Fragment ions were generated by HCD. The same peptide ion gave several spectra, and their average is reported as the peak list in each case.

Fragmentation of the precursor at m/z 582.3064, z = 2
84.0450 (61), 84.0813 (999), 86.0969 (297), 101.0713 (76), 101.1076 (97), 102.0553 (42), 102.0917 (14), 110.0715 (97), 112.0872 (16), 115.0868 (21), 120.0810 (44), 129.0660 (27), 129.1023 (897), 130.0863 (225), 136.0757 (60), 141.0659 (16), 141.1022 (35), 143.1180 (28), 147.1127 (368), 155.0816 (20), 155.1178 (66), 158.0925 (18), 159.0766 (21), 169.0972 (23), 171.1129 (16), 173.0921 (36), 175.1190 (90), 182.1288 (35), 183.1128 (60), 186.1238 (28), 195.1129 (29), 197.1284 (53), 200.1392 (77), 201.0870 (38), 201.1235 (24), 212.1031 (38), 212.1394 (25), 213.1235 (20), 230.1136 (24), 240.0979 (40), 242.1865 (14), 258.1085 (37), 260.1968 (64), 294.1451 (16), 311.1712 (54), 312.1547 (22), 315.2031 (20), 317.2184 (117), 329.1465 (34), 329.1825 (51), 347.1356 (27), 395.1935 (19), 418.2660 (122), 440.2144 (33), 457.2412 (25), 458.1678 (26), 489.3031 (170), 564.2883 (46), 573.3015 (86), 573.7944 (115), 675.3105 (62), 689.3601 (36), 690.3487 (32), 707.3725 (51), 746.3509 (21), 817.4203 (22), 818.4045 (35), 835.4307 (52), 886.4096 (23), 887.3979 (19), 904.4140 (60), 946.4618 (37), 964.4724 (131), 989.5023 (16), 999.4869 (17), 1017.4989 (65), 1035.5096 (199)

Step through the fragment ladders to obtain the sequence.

With a charge of 2+, the precursor at m/z 582.3064 amounts to 1162.598 Da as a neutral molecule.

y series, C-terminal end first, starting from the mass of water plus a proton (19.018):
y1 147.1127: +128.0949 = K
y2 260.1968: +113.0841 = L/I
y3 317.2184: +57.0216 = G
y4 418.2660: +101.0476 = T
y5 489.3031: +71.0371 = A
y? 707.3725: +218.0694 = possibly A + M(+15.99), or M + S (order not shown)
y? 835.4307: +128.0582 = Q
y? 964.4724: +129.0417 = E
y? 1035.5096: +71.0372 = A
Last y ion to whole peptide (MH+): 128.10 = K

b ladder from the N-terminus, baseline proton = 1.007:
b2 200.1392: +199.1319 = possibly A + K (order not shown)
b3 329.1825: +129.0433 = E
b4 457.2412: +128.0587 = Q
b? 675.3105: +218.0693 = possibly A + M(+15.99), or M + S (order not shown)
b? 746.3509: +71.0404 = A
b? 904.4140: +158.0631 = possibly A + S, or G + T (order not shown)
b? 1017.4989: +113.0849 = L/I
From: last b ion; to: whole peptide (MH+ - H2O); difference: 128.10 = K

Together the steps give KAEQ<gap 218.0693>ATGLK, with each open stretch written as its mass. Any L could be I.

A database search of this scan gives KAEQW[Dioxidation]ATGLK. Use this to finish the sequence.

218.0693 Da is W[Dioxidation], whose residues add up to 218.069.
The whole peptide comes to 1162.598 Da, against 1162.598 measured.

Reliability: near certain
Peak annotations: 84.05 imm E-H2O, 84.08 imm K-NH3, 86.10 imm L/I, 101.07 imm Q, 101.11 a1+, 102.06 imm E, 129.10 y1-H2O+, 130.09 y1-NH3+, 141.07 int. TG-H2O, 143.12 int. GL-CO, 147.11 y1+, 155.08 int. AT-H2O, 159.08 int. TG, 171.11 int. GL, 173.09 int. AT, 182.13 b2-H2O+, 183.11 b2-NH3+, 200.14 b2+, 201.09 int. AE, 212.10 int. ATG-H2O, 230.11 int. ATG, 240.10 int. EQ-H2O, 242.19 y2-H2O+, 258.11 int. EQ, 260.20 y2+, 311.17 b3-H2O+, 312.15 b3-NH3+, 317.22 y3+, 329.15 int. AEQ, 329.18 b3+, 347.14 int. QW[Dioxidation], 418.27 y4+, 440.21 b4-NH3+, 457.24 b4+, 489.30 y5+, 573.30 prec-H2O++, 573.79 prec-NH3++, 675.31 b5+, 689.36 y6-H2O+, 690.35 y6-NH3+, 707.37 y6+, 746.35 b6+, 817.42 y7-H2O+, 818.40 y7-NH3+, 835.43 y7+, 886.41 b8-H2O+, 887.40 b8-H2O+ M+1, 904.41 b8+, 946.46 y8-H2O+, 964.47 y8+, 989.50 a9+, 999.49 b9-H2O+, 1017.50 b9+, 1035.51 y9+